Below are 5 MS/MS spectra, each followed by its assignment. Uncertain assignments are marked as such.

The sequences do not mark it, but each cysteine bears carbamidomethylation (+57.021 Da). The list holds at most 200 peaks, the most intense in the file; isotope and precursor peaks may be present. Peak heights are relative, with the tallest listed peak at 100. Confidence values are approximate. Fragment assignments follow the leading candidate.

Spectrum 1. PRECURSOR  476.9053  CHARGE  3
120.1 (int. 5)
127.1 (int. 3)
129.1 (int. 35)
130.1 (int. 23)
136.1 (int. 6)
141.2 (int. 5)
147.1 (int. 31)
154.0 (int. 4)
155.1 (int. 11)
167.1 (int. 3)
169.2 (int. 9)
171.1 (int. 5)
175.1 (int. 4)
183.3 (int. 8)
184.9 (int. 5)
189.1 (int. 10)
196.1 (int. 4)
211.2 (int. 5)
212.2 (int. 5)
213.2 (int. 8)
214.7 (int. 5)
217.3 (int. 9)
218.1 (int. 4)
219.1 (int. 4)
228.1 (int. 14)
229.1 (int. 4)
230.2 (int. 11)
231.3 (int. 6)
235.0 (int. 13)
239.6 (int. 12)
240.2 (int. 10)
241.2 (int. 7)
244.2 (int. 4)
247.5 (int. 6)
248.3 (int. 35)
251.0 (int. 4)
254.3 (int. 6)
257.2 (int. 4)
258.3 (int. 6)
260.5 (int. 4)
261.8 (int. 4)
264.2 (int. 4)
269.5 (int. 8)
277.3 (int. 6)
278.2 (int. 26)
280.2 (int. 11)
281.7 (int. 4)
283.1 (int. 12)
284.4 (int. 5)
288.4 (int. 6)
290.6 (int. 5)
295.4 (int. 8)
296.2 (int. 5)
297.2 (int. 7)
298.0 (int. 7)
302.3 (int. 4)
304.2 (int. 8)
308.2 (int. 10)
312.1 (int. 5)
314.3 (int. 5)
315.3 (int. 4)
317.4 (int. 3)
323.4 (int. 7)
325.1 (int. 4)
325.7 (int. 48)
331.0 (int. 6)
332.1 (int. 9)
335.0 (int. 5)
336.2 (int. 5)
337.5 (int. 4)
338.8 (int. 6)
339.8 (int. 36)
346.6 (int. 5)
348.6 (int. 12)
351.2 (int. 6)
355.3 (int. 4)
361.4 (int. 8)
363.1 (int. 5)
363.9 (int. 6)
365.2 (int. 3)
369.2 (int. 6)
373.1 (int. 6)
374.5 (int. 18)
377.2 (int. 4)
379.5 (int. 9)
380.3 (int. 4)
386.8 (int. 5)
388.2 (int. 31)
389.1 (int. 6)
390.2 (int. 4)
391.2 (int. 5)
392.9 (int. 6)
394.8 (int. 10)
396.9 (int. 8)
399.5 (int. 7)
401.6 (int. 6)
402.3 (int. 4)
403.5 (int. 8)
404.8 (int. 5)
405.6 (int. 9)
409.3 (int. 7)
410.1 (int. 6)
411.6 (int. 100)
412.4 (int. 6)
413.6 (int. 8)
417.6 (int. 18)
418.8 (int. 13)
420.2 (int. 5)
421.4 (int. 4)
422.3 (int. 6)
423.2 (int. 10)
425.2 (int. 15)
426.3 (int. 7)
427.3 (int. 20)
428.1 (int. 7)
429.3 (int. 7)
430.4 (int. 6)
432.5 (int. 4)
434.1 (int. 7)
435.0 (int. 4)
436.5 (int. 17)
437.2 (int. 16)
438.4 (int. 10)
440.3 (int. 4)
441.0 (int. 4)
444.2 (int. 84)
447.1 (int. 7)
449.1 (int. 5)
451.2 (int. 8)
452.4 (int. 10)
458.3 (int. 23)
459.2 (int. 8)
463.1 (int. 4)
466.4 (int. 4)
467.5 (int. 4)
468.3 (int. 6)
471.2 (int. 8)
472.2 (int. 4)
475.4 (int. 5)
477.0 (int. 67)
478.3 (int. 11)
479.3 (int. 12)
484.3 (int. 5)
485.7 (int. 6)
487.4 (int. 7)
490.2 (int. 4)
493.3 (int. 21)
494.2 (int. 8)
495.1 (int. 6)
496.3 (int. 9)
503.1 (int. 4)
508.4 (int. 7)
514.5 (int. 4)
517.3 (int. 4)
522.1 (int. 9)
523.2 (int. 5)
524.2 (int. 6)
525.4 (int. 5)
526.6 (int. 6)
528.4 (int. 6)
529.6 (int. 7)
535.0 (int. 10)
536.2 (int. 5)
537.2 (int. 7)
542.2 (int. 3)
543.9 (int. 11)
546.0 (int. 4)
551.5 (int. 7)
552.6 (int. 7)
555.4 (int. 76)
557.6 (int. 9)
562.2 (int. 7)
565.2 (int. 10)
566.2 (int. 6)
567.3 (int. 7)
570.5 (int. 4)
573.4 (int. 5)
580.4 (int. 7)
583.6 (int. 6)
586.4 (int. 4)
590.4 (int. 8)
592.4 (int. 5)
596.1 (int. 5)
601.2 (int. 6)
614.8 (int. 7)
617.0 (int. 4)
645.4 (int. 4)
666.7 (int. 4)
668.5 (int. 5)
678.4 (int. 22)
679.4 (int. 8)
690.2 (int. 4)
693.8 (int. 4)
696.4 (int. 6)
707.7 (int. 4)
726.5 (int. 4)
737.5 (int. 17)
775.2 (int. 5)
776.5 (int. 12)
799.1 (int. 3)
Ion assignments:
147.1,y1 +K
248.3,y2 +T
458.3,y4 +PL
555.4,y5 +P
278.2,y5²⁺
228.1,b2 +RA
535.0,b9²⁺
297.2,b3-H3PO4
213.2,b4-H3PO4²⁺
496.3,b5-H3PO4
332.1,b6-H3PO4²⁺
437.2,b8-H3PO4²⁺
129.1,a1 or y1-H2O
425.2,b4-H3PO4 or y11³⁺
444.2,precursor-H3PO4³⁺
471.2,precursor-H2O³⁺
459.2,y4 iso1
Peptide: RAS(ph)KAS(ph)LPPLTK
Confidence in the match: very strong, 99%
Alternative assignments: n/a
Mods: phosphorylation on S3 and phosphorylation on S6
Explained intensity: 22%
Order taken from the database: R1-A2, S3-L7

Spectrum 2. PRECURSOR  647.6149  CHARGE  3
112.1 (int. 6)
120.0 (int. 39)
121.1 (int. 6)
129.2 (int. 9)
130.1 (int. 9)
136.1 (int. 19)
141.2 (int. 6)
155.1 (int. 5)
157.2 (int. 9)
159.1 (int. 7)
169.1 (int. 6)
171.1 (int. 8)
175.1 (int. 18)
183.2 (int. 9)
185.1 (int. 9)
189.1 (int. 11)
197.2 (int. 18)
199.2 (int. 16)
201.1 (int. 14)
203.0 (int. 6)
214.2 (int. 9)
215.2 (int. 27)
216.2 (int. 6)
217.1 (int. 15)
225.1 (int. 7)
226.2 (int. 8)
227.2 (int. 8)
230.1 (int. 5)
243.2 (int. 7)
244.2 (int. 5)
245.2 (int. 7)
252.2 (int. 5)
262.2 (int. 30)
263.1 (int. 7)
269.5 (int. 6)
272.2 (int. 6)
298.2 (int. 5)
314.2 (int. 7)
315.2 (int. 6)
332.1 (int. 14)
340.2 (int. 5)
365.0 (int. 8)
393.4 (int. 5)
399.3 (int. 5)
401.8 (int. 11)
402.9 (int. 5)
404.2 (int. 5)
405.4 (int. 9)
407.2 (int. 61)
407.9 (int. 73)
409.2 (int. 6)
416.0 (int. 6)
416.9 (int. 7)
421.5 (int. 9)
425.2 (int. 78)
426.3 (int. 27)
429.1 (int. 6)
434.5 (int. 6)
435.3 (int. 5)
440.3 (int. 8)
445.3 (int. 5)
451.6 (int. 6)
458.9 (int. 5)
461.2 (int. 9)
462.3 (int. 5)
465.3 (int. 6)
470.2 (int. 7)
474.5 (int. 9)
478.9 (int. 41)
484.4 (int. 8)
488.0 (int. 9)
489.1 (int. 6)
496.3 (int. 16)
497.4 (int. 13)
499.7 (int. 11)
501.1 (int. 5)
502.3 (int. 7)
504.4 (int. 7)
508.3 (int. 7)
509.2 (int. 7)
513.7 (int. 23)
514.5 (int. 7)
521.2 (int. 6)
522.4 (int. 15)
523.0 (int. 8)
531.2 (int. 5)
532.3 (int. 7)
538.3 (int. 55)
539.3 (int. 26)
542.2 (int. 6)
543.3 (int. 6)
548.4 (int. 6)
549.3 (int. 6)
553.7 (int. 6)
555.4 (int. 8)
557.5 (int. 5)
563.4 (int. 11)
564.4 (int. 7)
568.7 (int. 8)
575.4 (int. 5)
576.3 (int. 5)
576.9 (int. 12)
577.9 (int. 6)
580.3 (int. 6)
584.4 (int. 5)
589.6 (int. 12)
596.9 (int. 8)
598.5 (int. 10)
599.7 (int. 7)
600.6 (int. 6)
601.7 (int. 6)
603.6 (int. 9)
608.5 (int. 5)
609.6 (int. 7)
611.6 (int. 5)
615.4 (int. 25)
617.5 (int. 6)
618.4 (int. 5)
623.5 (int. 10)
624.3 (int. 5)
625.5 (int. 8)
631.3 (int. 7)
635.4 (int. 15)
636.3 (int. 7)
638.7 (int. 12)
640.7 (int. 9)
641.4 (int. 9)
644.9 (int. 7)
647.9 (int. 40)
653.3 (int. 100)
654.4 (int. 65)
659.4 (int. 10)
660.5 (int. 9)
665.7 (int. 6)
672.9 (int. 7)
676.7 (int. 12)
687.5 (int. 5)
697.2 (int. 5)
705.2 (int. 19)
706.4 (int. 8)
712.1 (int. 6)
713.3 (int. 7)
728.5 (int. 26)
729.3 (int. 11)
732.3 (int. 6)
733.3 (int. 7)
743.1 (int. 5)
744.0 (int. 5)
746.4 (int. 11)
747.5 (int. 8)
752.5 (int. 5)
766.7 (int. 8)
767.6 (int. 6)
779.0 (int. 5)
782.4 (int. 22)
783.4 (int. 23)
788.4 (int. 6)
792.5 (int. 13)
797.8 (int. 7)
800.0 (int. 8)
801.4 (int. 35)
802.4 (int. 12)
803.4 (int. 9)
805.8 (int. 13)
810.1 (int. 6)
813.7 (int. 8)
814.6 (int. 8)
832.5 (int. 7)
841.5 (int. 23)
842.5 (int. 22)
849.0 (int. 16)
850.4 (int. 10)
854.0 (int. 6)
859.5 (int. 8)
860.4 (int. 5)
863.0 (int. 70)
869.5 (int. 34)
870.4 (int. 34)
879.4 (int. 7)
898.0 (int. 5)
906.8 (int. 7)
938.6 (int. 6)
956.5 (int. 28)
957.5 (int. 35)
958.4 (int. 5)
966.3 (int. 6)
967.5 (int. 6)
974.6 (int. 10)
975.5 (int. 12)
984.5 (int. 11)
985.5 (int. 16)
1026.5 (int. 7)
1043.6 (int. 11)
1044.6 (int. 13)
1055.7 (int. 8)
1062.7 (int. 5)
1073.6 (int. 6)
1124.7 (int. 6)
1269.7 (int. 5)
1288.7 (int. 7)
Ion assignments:
175.1,y1 +R
262.2,y2 +S
425.2,y3 +Y
538.3,y4 +L
653.3,y5 +D
782.4,y6 +E
869.5,y7 +S
984.5,y8 +D
792.5,y12²⁺
243.2,b2 +EL
957.5,b7
157.2,y1-H2O
407.2,y3-H2O
340.2,b3-H2O
496.3,b4-H2O
659.4,b5-H2O
746.4,b6-H3PO4
859.5,b7-H3PO4
488.0,b8-H3PO4²⁺
215.2,a2
615.4,precursor-H3PO4³⁺
136.1,immonium Y
426.3,y3 iso1
539.3,y4 iso1
860.4,b7-H3PO4 iso1
958.4,b7 iso1
Peptide: ELDRYS(ph)LDSEDLYSR
Confidence in the match: moderate, 80%
Alternative assignments: ELDRYSLDS(ph)EDLYSR, very weak, 20%
These differ only in where the modification sits.

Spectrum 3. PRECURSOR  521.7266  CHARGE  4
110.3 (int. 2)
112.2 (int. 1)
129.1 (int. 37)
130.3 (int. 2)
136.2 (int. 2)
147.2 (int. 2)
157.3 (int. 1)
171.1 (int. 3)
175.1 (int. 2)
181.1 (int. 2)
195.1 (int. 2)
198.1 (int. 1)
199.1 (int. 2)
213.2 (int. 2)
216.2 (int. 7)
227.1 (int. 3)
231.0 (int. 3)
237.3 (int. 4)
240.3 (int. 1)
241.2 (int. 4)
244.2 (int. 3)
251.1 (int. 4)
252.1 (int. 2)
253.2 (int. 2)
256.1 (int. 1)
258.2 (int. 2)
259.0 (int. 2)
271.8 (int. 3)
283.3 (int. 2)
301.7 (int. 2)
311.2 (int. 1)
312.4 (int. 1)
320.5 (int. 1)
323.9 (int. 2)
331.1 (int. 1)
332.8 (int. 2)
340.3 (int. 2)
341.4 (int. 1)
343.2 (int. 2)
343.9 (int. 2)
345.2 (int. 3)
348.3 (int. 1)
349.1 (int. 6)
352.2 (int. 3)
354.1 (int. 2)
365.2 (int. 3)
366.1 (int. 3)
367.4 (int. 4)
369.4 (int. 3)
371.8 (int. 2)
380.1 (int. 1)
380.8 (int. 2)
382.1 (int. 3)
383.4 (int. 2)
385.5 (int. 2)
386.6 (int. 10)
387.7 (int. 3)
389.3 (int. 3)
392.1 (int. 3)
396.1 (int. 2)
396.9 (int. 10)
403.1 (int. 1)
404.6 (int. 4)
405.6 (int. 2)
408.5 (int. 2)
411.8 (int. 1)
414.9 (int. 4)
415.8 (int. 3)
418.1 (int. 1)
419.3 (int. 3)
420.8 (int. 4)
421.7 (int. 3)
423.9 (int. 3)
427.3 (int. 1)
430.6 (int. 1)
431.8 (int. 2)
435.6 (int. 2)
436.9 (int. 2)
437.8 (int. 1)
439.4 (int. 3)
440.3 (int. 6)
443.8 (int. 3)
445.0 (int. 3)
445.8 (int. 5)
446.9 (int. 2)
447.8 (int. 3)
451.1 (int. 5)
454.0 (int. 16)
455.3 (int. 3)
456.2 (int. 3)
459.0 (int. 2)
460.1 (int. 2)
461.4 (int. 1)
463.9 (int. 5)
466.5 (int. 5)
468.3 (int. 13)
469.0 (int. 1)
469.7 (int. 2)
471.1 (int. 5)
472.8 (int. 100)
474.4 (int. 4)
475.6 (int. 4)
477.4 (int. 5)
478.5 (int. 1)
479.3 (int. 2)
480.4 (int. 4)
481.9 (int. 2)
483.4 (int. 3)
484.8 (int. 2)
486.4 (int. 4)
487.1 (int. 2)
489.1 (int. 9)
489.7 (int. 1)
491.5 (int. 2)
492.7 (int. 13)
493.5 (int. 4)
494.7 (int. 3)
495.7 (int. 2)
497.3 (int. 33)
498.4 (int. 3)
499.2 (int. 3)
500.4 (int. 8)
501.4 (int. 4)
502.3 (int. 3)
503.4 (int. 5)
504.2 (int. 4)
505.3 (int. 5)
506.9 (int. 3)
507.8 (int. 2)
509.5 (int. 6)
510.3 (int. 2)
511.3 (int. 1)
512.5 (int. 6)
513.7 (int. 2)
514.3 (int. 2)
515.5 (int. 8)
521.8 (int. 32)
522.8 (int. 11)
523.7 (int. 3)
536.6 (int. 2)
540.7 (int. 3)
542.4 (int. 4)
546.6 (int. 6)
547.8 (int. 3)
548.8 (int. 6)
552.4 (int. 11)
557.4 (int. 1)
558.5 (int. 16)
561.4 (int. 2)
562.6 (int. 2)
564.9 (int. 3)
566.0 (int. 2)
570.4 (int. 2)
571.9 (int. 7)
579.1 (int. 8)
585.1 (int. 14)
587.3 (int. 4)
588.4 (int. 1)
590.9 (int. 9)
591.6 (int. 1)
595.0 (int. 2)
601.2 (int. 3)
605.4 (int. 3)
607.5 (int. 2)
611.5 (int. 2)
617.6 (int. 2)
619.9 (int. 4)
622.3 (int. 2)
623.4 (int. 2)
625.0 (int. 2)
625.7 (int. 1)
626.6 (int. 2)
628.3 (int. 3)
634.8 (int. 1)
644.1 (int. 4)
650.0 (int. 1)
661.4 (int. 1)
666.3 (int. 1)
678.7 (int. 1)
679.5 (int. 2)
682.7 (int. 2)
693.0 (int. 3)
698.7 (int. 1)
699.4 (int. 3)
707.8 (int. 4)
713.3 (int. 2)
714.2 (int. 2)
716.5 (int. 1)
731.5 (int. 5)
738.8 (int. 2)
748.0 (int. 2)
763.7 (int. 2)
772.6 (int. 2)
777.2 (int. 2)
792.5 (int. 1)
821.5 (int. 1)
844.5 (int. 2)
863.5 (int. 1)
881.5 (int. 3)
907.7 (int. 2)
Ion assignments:
552.4,y8²⁺
345.2,b3 +SKE
129.1,y1-H2O
489.1,y11-H2O³⁺
472.8,b12-H3PO4³⁺
558.5,b14-H3PO4³⁺
585.1,b14-H2O³⁺ or b5-NH3
497.3,precursor-H3PO4⁴⁺
Peptide: SKEEQELHDIHS(ph)TRS(ph)K
Confidence in the match: weak, 60%
Alternative assignments: SKEEQELHDIHST(ph)RS(ph)K, very weak, 20%; SKEEQELHDIHS(ph)T(ph)RSK, very weak, 20%
These differ only in where the modification sits.

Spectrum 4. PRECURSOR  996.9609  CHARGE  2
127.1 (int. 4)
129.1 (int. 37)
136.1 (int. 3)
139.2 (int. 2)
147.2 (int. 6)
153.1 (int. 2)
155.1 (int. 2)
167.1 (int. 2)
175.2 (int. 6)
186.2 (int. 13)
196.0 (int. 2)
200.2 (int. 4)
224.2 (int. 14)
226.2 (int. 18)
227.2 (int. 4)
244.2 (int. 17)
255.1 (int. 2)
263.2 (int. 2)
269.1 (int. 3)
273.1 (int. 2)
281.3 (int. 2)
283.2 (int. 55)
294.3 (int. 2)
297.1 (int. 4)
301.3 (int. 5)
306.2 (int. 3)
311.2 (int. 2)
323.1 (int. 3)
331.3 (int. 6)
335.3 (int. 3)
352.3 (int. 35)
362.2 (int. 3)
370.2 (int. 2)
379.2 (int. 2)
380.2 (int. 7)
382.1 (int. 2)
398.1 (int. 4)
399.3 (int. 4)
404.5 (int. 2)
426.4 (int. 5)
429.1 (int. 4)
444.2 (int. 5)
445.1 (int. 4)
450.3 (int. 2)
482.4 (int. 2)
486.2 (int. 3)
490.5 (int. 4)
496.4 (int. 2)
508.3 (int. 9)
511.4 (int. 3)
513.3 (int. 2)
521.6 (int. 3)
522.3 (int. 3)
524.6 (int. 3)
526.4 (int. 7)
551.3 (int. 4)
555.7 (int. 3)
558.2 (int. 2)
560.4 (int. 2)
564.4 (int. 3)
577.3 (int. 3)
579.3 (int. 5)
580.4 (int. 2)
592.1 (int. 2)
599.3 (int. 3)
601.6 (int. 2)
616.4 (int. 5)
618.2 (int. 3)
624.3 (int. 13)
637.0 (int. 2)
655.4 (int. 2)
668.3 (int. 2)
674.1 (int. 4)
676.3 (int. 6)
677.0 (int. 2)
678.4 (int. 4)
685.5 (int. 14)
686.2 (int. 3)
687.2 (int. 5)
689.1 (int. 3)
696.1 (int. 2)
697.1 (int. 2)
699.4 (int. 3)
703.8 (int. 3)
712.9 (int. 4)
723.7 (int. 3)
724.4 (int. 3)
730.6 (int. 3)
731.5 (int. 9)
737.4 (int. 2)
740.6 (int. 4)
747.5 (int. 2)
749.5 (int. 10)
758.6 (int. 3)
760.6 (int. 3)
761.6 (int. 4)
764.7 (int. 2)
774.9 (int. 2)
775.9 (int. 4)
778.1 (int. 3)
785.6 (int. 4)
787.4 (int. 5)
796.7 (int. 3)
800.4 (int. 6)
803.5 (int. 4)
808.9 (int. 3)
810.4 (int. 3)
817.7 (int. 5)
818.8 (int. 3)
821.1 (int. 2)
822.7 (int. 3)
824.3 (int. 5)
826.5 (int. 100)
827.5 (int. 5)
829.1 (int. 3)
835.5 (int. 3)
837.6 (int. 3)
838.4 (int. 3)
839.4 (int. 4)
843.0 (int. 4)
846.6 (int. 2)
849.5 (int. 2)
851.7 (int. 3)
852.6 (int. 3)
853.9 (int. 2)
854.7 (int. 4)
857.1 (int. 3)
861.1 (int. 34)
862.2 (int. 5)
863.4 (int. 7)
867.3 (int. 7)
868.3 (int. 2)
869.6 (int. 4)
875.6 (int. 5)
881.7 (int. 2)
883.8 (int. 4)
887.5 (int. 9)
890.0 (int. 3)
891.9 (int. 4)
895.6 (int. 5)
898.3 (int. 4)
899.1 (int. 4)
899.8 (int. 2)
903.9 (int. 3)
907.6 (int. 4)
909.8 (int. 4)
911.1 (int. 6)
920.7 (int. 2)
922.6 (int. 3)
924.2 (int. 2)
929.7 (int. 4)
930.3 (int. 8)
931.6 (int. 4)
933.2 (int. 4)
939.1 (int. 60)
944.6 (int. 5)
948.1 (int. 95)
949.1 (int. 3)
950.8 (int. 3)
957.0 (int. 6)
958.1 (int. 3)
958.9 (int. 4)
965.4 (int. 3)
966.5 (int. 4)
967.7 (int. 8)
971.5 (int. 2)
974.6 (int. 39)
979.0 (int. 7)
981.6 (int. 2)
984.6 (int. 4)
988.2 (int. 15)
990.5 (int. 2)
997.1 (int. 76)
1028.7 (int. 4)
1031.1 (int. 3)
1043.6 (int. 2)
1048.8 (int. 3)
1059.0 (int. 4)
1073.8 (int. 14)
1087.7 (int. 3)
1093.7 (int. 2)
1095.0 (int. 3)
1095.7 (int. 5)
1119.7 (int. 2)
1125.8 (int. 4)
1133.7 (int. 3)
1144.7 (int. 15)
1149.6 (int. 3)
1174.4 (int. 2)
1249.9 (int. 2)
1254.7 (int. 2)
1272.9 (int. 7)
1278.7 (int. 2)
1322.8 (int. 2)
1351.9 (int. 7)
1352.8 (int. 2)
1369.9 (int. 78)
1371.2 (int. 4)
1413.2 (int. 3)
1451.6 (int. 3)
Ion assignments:
399.3,y3 +HSR
887.5,y8
974.6,y9 +S
1073.8,y10 +V
1144.7,y11 +A
1369.9,y13 +PQ
685.5,y13²⁺
826.5,y16²⁺ +PGK
496.4,b5
624.3,b6 +K
849.5,b8 +PQ
244.2,b3-H3PO4
526.4,b6-H3PO4
1095.7,b12-H3PO4
1322.8,b14-H3PO4
147.2,a2
861.1,b18-H3PO4²⁺ or y17-H3PO4²⁺
948.1,precursor-H3PO4²⁺
988.2,precursor-H2O²⁺
Peptide: SSS(ph)PGKPQAVSSLNSSHSR
Confidence in the match: strong, 85%
Alternative assignments: S(ph)SSPGKPQAVSSLNSSHSR, very weak, 5%
These differ only in where the modification sits.
Mods: phosphorylation on S3
Explained intensity: 34%
Order taken from the database: S1-S3, P4-G5, P7-Q8, S12-S16, H17-R19

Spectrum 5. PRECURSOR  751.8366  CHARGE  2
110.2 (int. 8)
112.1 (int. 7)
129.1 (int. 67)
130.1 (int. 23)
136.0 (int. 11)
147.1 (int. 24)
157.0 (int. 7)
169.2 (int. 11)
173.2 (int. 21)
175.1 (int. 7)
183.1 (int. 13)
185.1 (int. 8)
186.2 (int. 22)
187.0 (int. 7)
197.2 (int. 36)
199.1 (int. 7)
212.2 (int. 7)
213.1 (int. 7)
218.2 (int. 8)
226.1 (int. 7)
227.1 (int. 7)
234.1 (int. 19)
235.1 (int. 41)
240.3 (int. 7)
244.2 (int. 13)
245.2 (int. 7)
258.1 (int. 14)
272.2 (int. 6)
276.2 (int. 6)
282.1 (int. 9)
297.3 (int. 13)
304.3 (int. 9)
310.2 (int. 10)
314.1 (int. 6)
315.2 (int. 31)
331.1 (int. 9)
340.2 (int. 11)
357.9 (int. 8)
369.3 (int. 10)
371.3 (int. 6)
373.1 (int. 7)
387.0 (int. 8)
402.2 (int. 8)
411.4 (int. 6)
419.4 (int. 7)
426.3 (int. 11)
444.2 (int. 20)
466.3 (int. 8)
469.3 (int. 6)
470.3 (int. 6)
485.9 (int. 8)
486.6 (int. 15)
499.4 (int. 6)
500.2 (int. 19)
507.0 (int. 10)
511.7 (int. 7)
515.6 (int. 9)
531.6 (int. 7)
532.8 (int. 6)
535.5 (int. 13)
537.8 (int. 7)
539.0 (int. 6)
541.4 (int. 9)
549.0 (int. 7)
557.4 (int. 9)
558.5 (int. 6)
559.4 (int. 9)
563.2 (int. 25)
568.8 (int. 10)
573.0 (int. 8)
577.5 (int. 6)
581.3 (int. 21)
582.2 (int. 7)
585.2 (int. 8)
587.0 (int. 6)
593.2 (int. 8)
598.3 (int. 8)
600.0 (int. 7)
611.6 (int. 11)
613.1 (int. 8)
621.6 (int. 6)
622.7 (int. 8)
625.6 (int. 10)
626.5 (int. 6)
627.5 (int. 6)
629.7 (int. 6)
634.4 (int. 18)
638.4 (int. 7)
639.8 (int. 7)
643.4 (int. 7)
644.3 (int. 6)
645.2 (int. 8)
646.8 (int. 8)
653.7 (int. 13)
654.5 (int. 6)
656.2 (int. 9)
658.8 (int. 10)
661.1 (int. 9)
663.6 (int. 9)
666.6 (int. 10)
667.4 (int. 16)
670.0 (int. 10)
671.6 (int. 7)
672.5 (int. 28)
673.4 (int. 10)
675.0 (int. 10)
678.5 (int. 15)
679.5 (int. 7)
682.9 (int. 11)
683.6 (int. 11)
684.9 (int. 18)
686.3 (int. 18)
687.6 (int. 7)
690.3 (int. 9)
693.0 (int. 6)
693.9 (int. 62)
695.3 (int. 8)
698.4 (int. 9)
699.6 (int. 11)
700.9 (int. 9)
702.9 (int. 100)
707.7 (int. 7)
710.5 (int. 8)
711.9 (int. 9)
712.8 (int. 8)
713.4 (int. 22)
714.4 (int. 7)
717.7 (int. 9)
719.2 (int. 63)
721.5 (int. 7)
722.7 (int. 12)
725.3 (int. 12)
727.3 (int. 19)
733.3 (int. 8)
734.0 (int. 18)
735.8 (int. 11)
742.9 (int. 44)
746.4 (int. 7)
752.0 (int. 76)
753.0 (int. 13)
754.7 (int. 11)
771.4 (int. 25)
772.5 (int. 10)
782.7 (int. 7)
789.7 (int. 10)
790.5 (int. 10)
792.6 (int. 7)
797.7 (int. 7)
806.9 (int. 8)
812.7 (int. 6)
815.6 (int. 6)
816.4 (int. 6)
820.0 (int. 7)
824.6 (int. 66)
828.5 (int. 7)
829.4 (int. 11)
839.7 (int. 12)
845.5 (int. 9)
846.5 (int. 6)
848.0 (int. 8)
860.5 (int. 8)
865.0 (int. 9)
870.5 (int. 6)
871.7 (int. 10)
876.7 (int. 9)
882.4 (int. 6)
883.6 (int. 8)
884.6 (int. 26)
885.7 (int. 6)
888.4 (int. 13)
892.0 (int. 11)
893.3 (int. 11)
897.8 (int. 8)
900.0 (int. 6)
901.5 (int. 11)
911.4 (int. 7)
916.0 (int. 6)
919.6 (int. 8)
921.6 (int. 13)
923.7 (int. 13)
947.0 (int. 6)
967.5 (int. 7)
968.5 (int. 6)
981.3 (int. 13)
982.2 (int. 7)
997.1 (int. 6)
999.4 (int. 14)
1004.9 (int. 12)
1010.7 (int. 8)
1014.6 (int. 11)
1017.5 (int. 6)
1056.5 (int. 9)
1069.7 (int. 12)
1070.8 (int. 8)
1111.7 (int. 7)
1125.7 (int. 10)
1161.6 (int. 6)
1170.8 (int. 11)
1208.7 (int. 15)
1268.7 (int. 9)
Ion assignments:
147.1,y1 +K
276.2,y2 +E
727.3,y7
824.6,y8 +P
1268.7,y11 +NYS(ph)
235.1,b2 +HP
129.1,y1-H2O
469.3,y4-NH3
1056.5,y10-H3PO4
331.1,b3-H2O
581.3,b5-H3PO4
999.4,b9-H2O
702.9,precursor-H3PO4²⁺
742.9,precursor-H2O²⁺
136.0,immonium Y
582.2,b5-H3PO4 iso1
Peptide: HPNYS(ph)PPGSPIEK
Confidence in the match: very strong, 99%
Alternative assignments: n/a
Mods: phosphorylation on S5
Explained intensity: 19%
Order taken from the database: H1-P2, N3-S5, P7-I11

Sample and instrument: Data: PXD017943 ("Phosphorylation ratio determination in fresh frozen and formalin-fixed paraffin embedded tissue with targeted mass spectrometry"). Sampled organism(s): Homo sapiens. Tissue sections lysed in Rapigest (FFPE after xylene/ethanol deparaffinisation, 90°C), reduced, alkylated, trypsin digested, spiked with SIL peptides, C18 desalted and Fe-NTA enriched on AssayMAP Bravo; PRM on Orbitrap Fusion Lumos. Instrument | Orbitrap Fusion Lumos. Fragments were measured at unit resolution, so match them within 0.5 m/z.